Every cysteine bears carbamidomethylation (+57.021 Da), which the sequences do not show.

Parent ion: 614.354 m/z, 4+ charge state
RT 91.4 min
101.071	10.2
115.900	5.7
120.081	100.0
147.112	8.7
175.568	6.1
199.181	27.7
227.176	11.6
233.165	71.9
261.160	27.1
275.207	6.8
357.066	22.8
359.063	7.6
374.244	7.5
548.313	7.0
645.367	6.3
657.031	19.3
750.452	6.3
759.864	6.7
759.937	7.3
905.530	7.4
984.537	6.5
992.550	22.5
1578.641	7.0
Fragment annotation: 147.112 -> y(1) +K | 275.207 -> y(2) +K | 750.452 -> y(6) | 992.550 -> y(8) +NQ | 645.367 -> y(11)²⁺ +PTV | 984.537 -> y(17)²⁺ | 261.160 -> b(2) +FL | 374.244 -> b(3) +I | 233.165 -> a(2) | 199.181 -> internal LI-CO | 227.176 -> internal LI | 101.071 -> immonium Q | 120.081 -> immonium F
Top candidate: FLIIPLHSLMPTVNQTQVFKK
Reliability: 0.90
Modified residues: none; Explained intensity: 76%; Cleavages seen: 8 of 20; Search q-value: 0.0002; From protein: ATP-dependent DNA/RNA helicase DHX36 (Dhx36, Q8VHK9); Location: 512-532; Protein's organism: Mus musculus; Measured neutral mass: 2453.387 Da; Stretches of unproven order: F1-L2, P5-M10, P11-V13, N14-Q15, T16-F19

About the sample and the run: The sample analysed here came from Mus musculus. Conditions of this sample: strain: mHippoE-2; material: hippocampal cell line lysate; extract: RNA pulldown, streptavidin-agarose, biotin elution. Digest: trypsin. Instrument = Q Exactive HF.